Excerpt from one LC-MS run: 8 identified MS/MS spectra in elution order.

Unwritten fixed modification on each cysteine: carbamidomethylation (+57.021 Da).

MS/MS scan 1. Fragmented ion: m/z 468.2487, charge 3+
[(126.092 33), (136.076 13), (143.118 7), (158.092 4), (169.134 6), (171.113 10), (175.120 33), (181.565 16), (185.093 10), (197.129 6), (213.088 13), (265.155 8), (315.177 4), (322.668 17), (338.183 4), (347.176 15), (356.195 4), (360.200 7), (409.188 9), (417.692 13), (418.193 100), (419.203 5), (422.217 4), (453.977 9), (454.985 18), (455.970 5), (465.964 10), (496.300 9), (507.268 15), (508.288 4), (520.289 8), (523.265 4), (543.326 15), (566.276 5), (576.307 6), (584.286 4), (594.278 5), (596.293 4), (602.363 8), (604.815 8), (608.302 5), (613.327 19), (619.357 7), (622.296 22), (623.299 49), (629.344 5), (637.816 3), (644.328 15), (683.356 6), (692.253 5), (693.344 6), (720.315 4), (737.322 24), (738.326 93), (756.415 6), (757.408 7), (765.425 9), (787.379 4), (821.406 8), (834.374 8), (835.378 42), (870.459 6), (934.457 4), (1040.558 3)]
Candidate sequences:
- IGQK[Acetyl]NHVM[Oxidation]VYR - good
Chemical formula: C61H99N19O17S
Monoisotopic mass: 1401.7187 Da
Precursor mass error: +4.0 ppm
Share of listed intensity explained: 18%
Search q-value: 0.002
Protein: Chromo domain-containing protein 1 (CHD1, P32657)
Location: 808-818
Peak labels: 126.092 [K(ac)-NH3 immonium] | 136.076 [Y immonium] | 143.118 [a2] | 158.092 [y1-NH3] | 171.113 [b2] | 175.120 [y1] | 338.183 [y2] | 520.289 [y4-CH4SO] | 566.276 [y4-H2O] | 584.286 [y4] | 608.302 [y9-NH3++] | 619.357 [y5-CH4SO] | 683.356 [y5] | 756.415 [y6-CH4SO] | 870.459 [y7-CH4SO] | 934.457 [y7]

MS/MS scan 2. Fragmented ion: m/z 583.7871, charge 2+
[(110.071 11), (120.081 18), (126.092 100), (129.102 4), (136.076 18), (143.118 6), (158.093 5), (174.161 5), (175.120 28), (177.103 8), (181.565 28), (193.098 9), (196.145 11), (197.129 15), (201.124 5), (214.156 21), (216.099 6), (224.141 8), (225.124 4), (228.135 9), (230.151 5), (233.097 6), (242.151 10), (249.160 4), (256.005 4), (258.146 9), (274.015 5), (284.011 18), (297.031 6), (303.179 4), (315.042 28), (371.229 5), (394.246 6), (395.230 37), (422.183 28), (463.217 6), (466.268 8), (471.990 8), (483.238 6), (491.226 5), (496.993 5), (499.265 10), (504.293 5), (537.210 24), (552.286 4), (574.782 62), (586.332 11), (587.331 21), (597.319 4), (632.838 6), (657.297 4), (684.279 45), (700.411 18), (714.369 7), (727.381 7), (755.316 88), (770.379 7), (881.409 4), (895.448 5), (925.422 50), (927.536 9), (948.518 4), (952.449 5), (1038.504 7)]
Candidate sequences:
- QLK[Acetyl]AFDSCR - firm
Chemical formula: C49H79N15O16S
Monoisotopic mass: 1165.5550 Da
Precursor mass error: +4.0 ppm
Share of listed intensity explained: 60%
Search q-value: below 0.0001
Protein: Transcription factor tau 131 kDa subunit (TFC4, P33339)
Location: 842-850
Peak labels: 120.081 [F immonium] | 126.092 [K(ac)-NH3 immonium] | 143.118 [K(ac) immonium] | 158.093 [y1-NH3] | 175.120 [y1] | 214.156 [a2] | 224.141 [b2-H2O] | 225.124 [b2-NH3] | 242.151 [b2] | 394.246 [b3-H2O] | 395.230 [b3-NH3] | 422.183 [y3] | 463.217 [y7++] | 466.268 [b4-NH3] | 537.210 [y4] | 574.782 [parent-H2O++] | 684.279 [y5] | 727.381 [b6-H2O] | 755.316 [y6] | 925.422 [y7] | 1038.504 [y8]

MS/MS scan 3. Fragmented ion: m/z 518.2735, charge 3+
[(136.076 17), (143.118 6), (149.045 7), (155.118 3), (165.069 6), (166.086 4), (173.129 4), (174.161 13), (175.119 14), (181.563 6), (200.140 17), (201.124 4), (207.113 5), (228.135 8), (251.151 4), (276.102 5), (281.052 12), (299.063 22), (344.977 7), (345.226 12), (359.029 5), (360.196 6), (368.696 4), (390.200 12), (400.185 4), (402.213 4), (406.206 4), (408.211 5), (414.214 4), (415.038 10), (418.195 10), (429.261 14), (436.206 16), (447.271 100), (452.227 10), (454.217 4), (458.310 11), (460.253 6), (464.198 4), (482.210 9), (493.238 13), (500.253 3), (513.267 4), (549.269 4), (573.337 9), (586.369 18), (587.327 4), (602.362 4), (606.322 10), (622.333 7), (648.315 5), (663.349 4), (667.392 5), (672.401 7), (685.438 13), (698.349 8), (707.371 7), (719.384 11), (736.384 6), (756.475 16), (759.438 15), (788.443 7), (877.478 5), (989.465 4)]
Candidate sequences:
- NISITM[Oxidation]K[Acetyl]TLSSSGR - good
Chemical formula: C63H113N19O24S
Monoisotopic mass: 1551.7927 Da
Precursor mass error: +3.9 ppm
Share of listed intensity explained: 14%
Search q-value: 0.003
Protein: Fimbrin (SAC6, P32599)
Location: 520-533
Peak labels: 143.118 [K(ac) immonium] | 175.119 [y1] | 200.140 [a2] | 228.135 [b2] | 406.206 [y4] | 493.238 [y5] | 606.322 [y6] | 663.349 [y12++] | 707.371 [y7] | 877.478 [y8]

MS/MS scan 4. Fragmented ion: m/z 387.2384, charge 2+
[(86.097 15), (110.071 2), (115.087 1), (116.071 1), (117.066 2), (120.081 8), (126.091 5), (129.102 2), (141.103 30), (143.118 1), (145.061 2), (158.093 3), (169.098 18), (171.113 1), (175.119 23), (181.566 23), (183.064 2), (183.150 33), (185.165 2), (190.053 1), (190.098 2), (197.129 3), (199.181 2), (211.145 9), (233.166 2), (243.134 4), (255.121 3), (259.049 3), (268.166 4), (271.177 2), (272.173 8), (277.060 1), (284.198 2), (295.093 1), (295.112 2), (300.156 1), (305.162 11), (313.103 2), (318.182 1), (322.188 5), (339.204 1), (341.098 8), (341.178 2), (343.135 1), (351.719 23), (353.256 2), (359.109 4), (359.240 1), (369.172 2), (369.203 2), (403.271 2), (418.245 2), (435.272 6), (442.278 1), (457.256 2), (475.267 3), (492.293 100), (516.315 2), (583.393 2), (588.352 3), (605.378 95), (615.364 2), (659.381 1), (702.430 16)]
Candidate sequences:
- APLGLFR - firm
Chemical formula: C37H60N10O8
Monoisotopic mass: 772.4596 Da
Precursor mass error: +3.5 ppm
Share of listed intensity explained: 79%
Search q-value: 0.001
Protein: Killer toxin-resistance protein 5 (KRE5, P22023)
Location: 1223-1229
Peak labels: 86.097 [L/I immonium] | 120.081 [F immonium] | 141.103 [a2] | 143.118 [LG-CO internal] | 158.093 [y1-NH3] | 169.098 [b2] | 171.113 [LG internal] | 175.119 [y1] | 183.150 [PL-CO internal] | 211.145 [PL internal] | 268.166 [PLG internal] | 284.198 [LGL internal] | 305.162 [y2-NH3] | 318.182 [GLF internal] | 322.188 [y2] | 339.204 [b4] | 351.719 [y6++] | 418.245 [y3-NH3] | 435.272 [y3] | 475.267 [y4-NH3] | 492.293 [y4] | 588.352 [y5-NH3] | 605.378 [y5] | 702.430 [y6]

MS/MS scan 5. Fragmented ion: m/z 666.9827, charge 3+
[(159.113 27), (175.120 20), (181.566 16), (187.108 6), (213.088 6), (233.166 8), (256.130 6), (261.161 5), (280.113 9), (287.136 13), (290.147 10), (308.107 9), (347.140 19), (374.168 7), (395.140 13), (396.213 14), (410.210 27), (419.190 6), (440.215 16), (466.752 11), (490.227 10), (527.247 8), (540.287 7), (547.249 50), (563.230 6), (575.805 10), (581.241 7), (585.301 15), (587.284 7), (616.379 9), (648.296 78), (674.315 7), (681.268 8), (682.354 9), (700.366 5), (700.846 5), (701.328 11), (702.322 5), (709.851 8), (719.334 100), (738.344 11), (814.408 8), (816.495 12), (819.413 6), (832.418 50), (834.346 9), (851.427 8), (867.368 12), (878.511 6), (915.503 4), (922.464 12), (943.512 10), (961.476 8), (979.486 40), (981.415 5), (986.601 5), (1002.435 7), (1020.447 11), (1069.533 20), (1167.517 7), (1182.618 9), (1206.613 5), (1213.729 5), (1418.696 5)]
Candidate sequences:
- SVCFSPDGK[Acetyl]FLATGAEDR - firm
Chemical formula: C86H131N23O30S
Monoisotopic mass: 1997.9153 Da
Precursor mass error: +5.5 ppm
Share of listed intensity explained: 66%
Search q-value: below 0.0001
Protein: General transcriptional corepressor TUP1 (TUP1, P16649)
Location: 448-465
Peak labels: 159.113 [a2] | 175.120 [y1] | 187.108 [b2] | 213.088 [PD internal] | 233.166 [FL-CO internal] | 261.161 [FL internal] | 280.113 [CF-CO internal] | 290.147 [y2] | 308.107 [CF internal] | 347.140 [b3] | 395.140 [CFS internal] | 419.190 [y3] | 440.215 [PDGK[Acetyl] internal] | 490.227 [y4] | 547.249 [y5] | 563.230 [b5-H2O] | 581.241 [b5] | 587.284 [PDGK[Acetyl]F internal] | 648.296 [y6] | 700.366 [PDGK[Acetyl]FL internal] | 700.846 [y13-H2O++] | 701.328 [y7-H2O] | 709.851 [y13++] | 719.334 [y7] | 814.408 [y8-H2O] | 832.418 [y8] | 961.476 [y9-H2O] | 979.486 [y9] | 1002.435 [b9-H2O] | 1020.447 [b9] | 1167.517 [b10] | 1206.613 [y11] | 1418.696 [y13]
Probable co-eluting peptide: RGELEPHLFAIAEEAYR/3 at m/z 667.68, with 585.301 [b5] | 682.354 [b6] | 738.344 [y6] | 819.413 [b7] | 851.427 [y7] | 922.464 [y8] | 1069.533 [y9] | 1182.618 [y10]

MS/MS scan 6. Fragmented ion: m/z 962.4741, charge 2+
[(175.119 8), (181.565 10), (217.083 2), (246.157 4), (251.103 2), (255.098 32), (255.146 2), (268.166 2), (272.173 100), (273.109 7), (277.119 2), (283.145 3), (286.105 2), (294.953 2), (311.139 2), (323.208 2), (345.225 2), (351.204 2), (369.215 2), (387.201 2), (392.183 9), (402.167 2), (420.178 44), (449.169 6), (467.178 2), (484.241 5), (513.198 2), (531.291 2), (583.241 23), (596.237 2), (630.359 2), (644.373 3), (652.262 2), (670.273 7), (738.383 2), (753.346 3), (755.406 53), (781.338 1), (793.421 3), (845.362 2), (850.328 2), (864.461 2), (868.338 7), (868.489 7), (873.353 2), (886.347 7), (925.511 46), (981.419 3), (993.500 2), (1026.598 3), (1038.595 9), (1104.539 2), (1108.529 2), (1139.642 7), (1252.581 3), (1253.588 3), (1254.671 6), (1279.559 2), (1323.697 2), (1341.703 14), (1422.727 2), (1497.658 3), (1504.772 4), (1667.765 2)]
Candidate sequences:
- [Acetyl]-TEFYSDTIGLPK[Acetyl]TDPR - firm
Chemical formula: C86H130N20O30
Monoisotopic mass: 1922.9262 Da
Precursor mass error: +3.9 ppm
Share of listed intensity explained: 85%
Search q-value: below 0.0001
Protein: Lanosterol synthase ERG7 (ERG7, P38604)
Location: 2-17
Peak labels: 175.119 [y1] | 217.083 [DT internal] | 251.103 [YS internal] | 255.098 [b2-H2O] | 255.146 [y2-NH3] | 268.166 [PK[Acetyl] internal] | 272.173 [y2] | 273.109 [b2] | 277.119 [EF internal] | 283.145 [FY-CO internal] | 311.139 [FY internal] | 351.204 [PK[Acetyl]T-H2O internal] | 369.215 [PK[Acetyl]T internal] | 387.201 [y3] | 392.183 [a3] | 402.167 [b3-H2O] | 420.178 [b3] | 467.178 [YSDT internal] | 484.241 [PK[Acetyl]TD internal] | 513.198 [FYSD internal] | 583.241 [b4] | 652.262 [b5-H2O] | 670.273 [b5] | 738.383 [y6-NH3] | 755.406 [y6] | 868.338 [b7-H2O] | 868.489 [y7] | 886.347 [b7] | 925.511 [y8] | 981.419 [b8-H2O] | 1038.595 [y9] | 1139.642 [y10] | 1254.671 [y11] | 1323.697 [y12-H2O] | 1341.703 [y12] | 1504.772 [y13]

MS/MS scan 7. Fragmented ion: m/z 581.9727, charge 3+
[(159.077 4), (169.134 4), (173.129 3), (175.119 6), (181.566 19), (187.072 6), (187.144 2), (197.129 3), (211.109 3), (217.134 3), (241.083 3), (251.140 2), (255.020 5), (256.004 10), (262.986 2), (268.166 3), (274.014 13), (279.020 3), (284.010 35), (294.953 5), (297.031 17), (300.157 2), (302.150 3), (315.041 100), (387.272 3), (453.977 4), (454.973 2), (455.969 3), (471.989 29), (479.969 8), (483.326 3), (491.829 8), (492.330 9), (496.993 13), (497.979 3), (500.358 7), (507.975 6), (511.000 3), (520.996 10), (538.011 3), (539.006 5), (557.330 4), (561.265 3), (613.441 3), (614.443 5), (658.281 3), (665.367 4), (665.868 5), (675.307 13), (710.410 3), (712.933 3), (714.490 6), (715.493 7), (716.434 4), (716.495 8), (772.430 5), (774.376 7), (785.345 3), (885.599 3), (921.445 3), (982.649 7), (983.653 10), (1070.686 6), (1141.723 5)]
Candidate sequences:
- [Acetyl]-APVTIEK[Acetyl]FVNQEER - good
Chemical formula: C77H122N20O26
Monoisotopic mass: 1742.8839 Da
Precursor mass error: +7.1 ppm
Share of listed intensity explained: 8%
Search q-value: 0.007
Protein: Transaminated amino acid decarboxylase (ARO10, Q06408)
Location: 2-15
Peak labels: 175.119 [y1] | 211.109 [b2] | 561.265 [y4] | 658.281 [y5-NH3] | 675.307 [y5] | 774.376 [y6] | 921.445 [y7]

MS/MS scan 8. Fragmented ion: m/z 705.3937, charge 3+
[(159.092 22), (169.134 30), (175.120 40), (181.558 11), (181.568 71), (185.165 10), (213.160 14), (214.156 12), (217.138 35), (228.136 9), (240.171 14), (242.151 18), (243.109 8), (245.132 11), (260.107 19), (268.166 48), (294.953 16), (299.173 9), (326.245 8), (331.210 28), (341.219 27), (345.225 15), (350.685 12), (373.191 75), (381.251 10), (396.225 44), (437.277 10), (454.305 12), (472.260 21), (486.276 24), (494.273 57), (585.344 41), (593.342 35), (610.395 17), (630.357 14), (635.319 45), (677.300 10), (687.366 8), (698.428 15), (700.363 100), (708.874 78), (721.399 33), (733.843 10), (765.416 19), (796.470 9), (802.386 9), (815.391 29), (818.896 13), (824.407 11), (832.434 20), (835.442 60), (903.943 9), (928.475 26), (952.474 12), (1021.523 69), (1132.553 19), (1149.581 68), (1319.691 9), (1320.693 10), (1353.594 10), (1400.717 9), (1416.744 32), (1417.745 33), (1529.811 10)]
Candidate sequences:
- IMQIVLPK[Acetyl]QWNQVYGVR - firm
Chemical formula: C98H156N26O24S
Monoisotopic mass: 2113.1507 Da
Precursor mass error: +4.1 ppm
Share of listed intensity explained: 74%
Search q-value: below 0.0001
Protein: Alpha-1,2-mannosyltransferase ALG9 (ALG9, P53868)
Location: 524-540
Peak labels: 159.092 [W immonium] | 175.120 [y1] | 185.165 [IV-CO internal] | 213.160 [IV internal] | 214.156 [QI-CO internal] | 217.138 [a2] | 228.136 [QV internal] | 240.171 [PK[Acetyl]-CO internal] | 242.151 [QI internal] | 243.109 [NQ internal] | 245.132 [b2] | 260.107 [MQ internal] | 268.166 [PK[Acetyl] internal] | 299.173 [K[Acetyl]Q internal] | 326.245 [IVL internal] | 331.210 [y3] | 341.219 [QIV internal] | 373.191 [b3] | 381.251 [LPK[Acetyl] internal] | 396.225 [PK[Acetyl]Q internal] | 454.305 [QIVL internal] | 472.260 [MQIV internal] | 486.276 [b4] | 494.273 [y4] | 585.344 [b5] | 593.342 [y5] | 698.428 [b6] | 700.363 [y11-NH3++] | 708.874 [y11++] | 721.399 [y6] | 765.416 [y12++] | 824.407 [PK[Acetyl]QWNQ internal] | 835.442 [y7] | 1021.523 [y8] | 1132.553 [y9-NH3] | 1149.581 [y9] | 1319.691 [y10] | 1320.693 [y10 iso1] | 1416.744 [y11] | 1417.745 [y11 iso1]

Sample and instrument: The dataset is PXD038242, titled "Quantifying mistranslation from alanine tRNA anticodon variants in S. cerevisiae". Organism of origin: Saccharomyces cerevisiae. Sample details: material: cells; medium: medium lacking leucine and uracil. The protease here was trypsin. MS/MS on Orbitrap Eclipse, fragmentation by HCD.